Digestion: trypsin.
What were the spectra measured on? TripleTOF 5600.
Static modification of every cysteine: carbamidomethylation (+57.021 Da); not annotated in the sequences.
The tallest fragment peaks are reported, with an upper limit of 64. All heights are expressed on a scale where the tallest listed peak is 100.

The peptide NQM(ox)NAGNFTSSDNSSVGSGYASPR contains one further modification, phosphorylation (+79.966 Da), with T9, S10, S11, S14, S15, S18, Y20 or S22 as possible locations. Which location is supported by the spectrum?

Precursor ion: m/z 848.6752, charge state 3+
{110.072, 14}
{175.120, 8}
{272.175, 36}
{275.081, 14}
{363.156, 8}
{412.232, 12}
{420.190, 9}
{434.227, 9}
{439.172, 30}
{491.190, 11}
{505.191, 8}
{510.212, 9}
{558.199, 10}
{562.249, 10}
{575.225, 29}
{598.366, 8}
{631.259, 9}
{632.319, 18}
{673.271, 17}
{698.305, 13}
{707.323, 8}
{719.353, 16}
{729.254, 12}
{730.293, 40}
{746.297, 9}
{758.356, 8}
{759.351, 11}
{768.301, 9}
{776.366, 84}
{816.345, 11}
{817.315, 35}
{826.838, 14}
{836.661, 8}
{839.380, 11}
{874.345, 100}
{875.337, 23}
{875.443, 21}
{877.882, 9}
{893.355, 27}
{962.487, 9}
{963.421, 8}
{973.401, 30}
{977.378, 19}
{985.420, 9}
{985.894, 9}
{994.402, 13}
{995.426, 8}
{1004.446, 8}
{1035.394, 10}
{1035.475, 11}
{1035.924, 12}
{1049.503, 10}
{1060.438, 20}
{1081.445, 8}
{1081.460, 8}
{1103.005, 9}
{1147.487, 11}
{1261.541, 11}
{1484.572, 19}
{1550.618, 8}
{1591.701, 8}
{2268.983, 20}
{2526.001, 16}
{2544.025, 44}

NQM(ox)NAGNFTSSDNSSVGSGYAS(ph)PR, modified at S22. Fits S22, not Y20: y3+ at 439.172 and y4+ at 510.212. The signal assigned to y3+ at 439.172, y5+ at 673.271 and y6+ at 730.293 is compatible with S22 and not with S18. On the basis of y3+ at 439.172, y6+ at 730.293 and y8+ at 874.345, the site that fits is S22, not S15.

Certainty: almost certain, 99%
Peak assignments: 175.120 [y1+] | 272.175 [y2+] | 412.232 [y4-H3PO4+] | 420.190 [int GNFT] | 439.172 [y3+] | 510.212 [y4+] | 558.199 [b5-NH3+] | 575.225 [b5+] | 631.259 [y12++] | 632.319 [y6-H3PO4+] | 673.271 [y5+] | 719.353 [y7-H3PO4+] | 729.254 [b7-NH3+] | 730.293 [y6+] | 746.297 [b7+] | 776.366 [y8-H3PO4+] | 817.315 [y7+] | 874.345 [y8+] | 875.337 [b8-H2O+] | 875.443 [y9-H3PO4+] | 893.355 [b8+] | 962.487 [y10-H3PO4+] | 973.401 [y9+] | 977.378 [b9-NH3+] | 994.402 [b9+] | 1049.503 [y11-H3PO4+] | 1060.438 [y10+] | 1081.445 [b10+] | 1147.487 [y11+] | 1261.541 [y12+] | 1484.572 [b14+] | 1550.618 [y15+] | 2544.025 [precursor+]